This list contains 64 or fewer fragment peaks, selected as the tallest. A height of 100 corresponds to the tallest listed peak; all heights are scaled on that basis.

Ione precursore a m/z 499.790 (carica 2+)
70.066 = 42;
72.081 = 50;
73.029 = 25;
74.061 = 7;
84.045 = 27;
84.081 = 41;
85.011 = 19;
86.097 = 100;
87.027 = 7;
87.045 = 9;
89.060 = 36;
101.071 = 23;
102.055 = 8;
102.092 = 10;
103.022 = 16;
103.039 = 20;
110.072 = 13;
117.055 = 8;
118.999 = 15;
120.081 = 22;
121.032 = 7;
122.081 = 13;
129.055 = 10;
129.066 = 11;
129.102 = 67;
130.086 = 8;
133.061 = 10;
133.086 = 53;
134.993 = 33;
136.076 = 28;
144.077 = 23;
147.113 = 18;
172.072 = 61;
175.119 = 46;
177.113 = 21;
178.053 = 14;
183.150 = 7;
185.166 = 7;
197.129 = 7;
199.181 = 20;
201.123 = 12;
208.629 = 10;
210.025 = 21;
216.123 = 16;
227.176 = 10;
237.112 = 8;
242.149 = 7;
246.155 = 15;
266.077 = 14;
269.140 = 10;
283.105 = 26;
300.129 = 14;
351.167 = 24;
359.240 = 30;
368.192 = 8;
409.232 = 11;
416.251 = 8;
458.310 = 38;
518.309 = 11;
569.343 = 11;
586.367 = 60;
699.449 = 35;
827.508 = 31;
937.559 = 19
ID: [Carbamyl]-QQLQVLAR (prob. 90%)
Mods: carbamylation on the N-terminus
Chemical formula: C42H75N15O13
Intensity explained: 42%
Backbone bonds with an ion: 7 of 7
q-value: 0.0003
Protein match: Fatty acid synthase subunit alpha (FAS2, P19097)
Position in protein: 341-348
Species: Saccharomyces cerevisiae
Measured neutral mass: 997.565 Da
Stretches of unproven order: none
Fragment assignments: imm V = 72.081; imm Q-NH3 = 84.045; imm L/I = 86.097; imm Q = 101.071; a1 = 144.077; b1 = 172.072; y1 = 175.119; y2 = 246.155; b2-NH3 = 283.105; b2 = 300.129; y3 = 359.240; y4 = 458.310; y5-NH3 = 569.343; y5 = 586.367; y6 = 699.449; y7 = 827.508

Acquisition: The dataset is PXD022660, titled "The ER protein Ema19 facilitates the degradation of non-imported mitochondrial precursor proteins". The study's record names Chlamydomonas reinhardtii and Saccharomyces cerevisiae. Conditions of this sample: material: cell lysate; medium: full medium with 2% glucose; extract: GFP-Trap co-immunoprecipitation, on-bead tryptic digest. The peptides come from proteins digested with trypsin. Data acquired on Q Exactive HF. Charge deconvolution was applied to those fragments whose charge was readable.